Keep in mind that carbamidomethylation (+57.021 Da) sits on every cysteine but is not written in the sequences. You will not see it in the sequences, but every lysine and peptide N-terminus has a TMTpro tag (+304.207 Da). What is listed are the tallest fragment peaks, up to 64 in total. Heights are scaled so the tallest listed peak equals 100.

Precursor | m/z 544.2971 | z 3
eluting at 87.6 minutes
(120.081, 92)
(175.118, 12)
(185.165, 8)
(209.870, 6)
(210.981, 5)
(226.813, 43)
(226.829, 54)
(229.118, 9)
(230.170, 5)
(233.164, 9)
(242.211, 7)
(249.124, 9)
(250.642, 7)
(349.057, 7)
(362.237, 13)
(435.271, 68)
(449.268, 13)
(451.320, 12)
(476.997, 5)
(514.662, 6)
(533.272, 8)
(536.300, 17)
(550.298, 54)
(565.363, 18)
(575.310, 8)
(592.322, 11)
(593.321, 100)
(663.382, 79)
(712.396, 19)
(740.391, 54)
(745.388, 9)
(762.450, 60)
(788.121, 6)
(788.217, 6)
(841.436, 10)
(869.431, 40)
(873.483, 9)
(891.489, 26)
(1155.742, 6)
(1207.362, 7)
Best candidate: GSSGFEVLDFIR
Confidence: 99%
Mods: only the fixed ones | Elemental formula: C68[13C]7H116N16[15N]2O22 | Share of listed intensity explained: 74% | From protein: Two-component response regulator (Bd2139, Q6ML78) | Protein positions: 62-73 | Stretches of unproven order: F10-I11
Fragment matches: y1 = 175.118, y3 = 435.271, y4 = 550.298, y5 = 663.382, y6 = 762.450, y7 = 891.489, b1 = 362.237, b2 = 449.268, b3 = 536.300, b4 = 593.321, b5 = 740.391, b6 = 869.431, y4-17 = 533.272, y7-18 = 873.483, b4-18 = 575.310, a5 = 712.396, a6 = 841.436, internal EV = 229.118, F immonium = 120.081

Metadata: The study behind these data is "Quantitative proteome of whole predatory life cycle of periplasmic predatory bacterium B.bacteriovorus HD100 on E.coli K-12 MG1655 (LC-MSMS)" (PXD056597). The sample is from Bdellovibrio bacteriovorus HD100. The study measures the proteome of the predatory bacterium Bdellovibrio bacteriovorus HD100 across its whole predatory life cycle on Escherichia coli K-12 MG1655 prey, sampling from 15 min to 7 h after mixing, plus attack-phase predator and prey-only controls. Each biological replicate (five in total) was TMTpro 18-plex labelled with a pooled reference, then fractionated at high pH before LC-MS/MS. The peptides come from proteins digested with trypsin. Instrument used: Orbitrap Fusion Lumos.